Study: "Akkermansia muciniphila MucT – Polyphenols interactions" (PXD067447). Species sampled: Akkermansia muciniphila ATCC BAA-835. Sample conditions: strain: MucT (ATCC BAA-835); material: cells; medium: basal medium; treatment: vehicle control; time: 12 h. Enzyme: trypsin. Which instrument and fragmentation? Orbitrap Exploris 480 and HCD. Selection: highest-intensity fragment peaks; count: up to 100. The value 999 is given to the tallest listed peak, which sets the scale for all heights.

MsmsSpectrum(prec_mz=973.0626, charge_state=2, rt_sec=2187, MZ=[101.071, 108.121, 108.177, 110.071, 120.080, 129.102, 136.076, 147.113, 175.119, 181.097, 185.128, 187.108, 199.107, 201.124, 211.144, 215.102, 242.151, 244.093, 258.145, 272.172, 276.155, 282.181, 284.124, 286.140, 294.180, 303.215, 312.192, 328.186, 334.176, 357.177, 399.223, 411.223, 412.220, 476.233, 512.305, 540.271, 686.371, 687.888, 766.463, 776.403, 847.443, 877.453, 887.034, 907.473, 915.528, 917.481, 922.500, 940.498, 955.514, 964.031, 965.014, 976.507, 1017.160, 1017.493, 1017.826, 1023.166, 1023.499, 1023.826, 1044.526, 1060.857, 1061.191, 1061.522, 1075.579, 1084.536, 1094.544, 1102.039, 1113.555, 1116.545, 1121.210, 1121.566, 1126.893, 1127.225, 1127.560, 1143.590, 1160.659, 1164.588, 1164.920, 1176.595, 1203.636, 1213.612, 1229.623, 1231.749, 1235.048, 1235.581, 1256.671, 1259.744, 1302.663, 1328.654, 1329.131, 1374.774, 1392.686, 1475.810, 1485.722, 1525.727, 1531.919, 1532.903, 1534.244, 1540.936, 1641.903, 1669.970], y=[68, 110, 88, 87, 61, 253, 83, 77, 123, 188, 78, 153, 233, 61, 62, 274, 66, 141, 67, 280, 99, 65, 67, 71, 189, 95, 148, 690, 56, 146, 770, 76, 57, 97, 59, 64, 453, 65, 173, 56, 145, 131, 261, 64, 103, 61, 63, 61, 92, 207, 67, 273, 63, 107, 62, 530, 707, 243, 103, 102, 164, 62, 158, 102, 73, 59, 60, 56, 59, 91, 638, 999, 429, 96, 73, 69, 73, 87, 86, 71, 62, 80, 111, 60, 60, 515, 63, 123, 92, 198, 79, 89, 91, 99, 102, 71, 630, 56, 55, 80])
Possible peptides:
  GDIQPGIRLPLVPLAEEK, very likely, 90%
Modifications: none
Precursor error: +3.2 ppm
Cleavages seen: 7 of 17
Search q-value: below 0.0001
Protein's organism: Akkermansia muciniphila
Measured neutral mass: 1944.111 Da
Annotation: immonium Q 101.07, y1-H2O 129.10, y1 147.11, a3 258.15, y2 276.16, b3 286.14, y4 476.23, y6 686.37, y14²⁺ 766.46, y16²⁺ 887.03, a12 1231.75, b12 1259.74, y14 1531.92, b16 1669.97
Apparently also in the isolation window: DVLAIPTIPGEKTEAERFPGAEQTYTVEAMVQDRK, 4+, precursor 973.25. Ions: b2 215.10, y2 303.22, b3 328.19, b4 399.22, b5 512.31, y6 776.40, y7 847.44, y10 1176.60